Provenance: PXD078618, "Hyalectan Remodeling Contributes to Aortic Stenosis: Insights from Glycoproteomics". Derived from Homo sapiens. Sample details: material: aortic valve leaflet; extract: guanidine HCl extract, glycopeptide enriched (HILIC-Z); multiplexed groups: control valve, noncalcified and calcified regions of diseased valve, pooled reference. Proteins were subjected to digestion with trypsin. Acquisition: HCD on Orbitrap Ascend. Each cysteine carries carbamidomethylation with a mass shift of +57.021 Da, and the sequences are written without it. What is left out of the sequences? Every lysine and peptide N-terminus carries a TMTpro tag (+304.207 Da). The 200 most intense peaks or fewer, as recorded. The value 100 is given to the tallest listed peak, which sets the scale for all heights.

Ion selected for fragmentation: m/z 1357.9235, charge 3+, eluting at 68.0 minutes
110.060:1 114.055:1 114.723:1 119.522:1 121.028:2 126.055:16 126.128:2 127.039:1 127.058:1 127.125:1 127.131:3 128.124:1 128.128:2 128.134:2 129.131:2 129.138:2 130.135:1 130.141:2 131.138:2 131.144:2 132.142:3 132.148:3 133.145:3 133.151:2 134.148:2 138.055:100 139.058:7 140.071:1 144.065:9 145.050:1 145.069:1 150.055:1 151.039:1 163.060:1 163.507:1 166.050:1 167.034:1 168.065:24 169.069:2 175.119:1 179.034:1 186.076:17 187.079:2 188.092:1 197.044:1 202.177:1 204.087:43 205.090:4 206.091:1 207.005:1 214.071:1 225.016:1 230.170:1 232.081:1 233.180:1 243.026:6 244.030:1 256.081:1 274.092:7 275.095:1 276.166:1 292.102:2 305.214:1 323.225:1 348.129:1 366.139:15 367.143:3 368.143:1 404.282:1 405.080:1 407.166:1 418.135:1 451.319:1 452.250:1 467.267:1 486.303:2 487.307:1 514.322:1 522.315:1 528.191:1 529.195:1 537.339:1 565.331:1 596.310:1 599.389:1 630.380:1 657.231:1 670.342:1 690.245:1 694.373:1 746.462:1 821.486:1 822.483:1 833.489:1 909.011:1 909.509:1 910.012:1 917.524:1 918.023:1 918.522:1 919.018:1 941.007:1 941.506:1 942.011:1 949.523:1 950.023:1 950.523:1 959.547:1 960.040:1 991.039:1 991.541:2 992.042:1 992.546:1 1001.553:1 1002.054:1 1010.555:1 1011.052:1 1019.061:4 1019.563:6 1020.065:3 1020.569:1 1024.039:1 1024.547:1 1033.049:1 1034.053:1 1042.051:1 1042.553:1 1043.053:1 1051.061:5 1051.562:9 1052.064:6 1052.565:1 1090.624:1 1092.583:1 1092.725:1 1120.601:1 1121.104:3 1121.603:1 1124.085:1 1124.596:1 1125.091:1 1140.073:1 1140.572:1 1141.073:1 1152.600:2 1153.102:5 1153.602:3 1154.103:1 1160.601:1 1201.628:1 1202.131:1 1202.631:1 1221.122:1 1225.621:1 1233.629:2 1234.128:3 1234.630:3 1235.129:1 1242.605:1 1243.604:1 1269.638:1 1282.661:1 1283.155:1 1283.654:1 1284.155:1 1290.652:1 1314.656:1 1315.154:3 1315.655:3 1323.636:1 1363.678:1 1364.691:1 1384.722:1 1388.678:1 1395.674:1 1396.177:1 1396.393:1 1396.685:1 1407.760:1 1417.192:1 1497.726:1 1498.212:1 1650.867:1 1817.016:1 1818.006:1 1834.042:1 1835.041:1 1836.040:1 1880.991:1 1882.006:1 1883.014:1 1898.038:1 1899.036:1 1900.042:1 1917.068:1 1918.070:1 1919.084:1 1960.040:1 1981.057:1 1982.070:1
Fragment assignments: nothing assigned
Candidate sequences: unidentified